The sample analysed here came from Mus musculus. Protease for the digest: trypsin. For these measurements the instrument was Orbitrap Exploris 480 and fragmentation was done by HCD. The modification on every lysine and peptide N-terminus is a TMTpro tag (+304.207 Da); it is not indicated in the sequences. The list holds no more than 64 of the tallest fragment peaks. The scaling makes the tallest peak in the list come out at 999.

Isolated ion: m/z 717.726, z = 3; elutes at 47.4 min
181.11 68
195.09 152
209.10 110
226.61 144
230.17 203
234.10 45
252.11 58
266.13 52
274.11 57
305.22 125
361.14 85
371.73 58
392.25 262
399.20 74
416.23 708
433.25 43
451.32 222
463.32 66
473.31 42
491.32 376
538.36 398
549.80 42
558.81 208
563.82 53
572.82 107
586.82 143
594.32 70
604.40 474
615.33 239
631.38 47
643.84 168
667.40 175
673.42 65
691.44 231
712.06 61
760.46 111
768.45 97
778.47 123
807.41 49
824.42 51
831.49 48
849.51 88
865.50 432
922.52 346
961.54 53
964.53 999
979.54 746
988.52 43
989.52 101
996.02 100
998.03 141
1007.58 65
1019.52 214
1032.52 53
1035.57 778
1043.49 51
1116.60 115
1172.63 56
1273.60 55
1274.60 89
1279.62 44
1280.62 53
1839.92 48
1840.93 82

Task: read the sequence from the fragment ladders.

Neutral precursor mass: 2150.156 Da, from m/z 717.726 at charge 3+.

y series read C-terminus first; origin at water plus a proton (19.018):
y1 451.32: +432.30 = K(+304.21)
y2 538.36: +87.04 = S
y3 667.40: +129.04 = E
y4 768.45: +101.05 = T
y5 865.50: +97.05 = P
y6 922.52: +57.02 = G
y7 979.54: +57.02 = G
y8 1116.60: +137.06 = H
From the final y ion to the whole peptide (MH+): 1034.56 = a stretch that the mass alone does not identify

Reading the b ions from the N-terminus, with a proton (1.007) as the start:
b1 392.25: +391.24 = S with the terminal +304.21
b2 491.32: +99.07 = V
b3 604.40: +113.08 = L/I
b4 691.44: +87.04 = S
b5 778.47: +87.03 = S
b6 849.51: +71.04 = A
b7 964.53: +115.02 = D
b8 1035.57: +71.04 = A
b9 1172.63: +137.06 = H

SVISSADAHGGPTESK, calculated mass 2150.146 Da, is the peptide that was matched. These steps cannot tell L from I.

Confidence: near certain, 99%
Labelled peaks: 181.11 [int. AH-CO], 195.09 [int. HG], 209.10 [int. AH], 252.11 [int. HGG], 266.13 [int. AHG], 274.11 [int. SAD], 305.22 [tag ion], 361.14 [int. SSAD], 392.25 [b1], 433.25 [y5²⁺], 451.32 [y1], 463.32 [a2], 473.31 [b2-H2O], 491.32 [b2], 538.36 [y2], 549.80 [y8-H2O²⁺], 558.81 [y8²⁺], 586.82 [b9²⁺], 594.32 [y9²⁺], 604.40 [b3], 615.33 [b10²⁺], 643.84 [b11²⁺], 667.40 [y3], 673.42 [b4-H2O], 691.44 [b4], 712.06 [precursor-NH3³⁺], 760.46 [b5-H2O], 768.45 [y4], 778.47 [b5], 807.41 [b14²⁺], 831.49 [b6-H2O], 849.51 [b6], 865.50 [y5], 922.52 [y6], 961.54 [y7-H2O], 964.53 [b7], 979.54 [y7], 1007.58 [a8], 1035.57 [b8], 1116.60 [y8], 1172.63 [b9]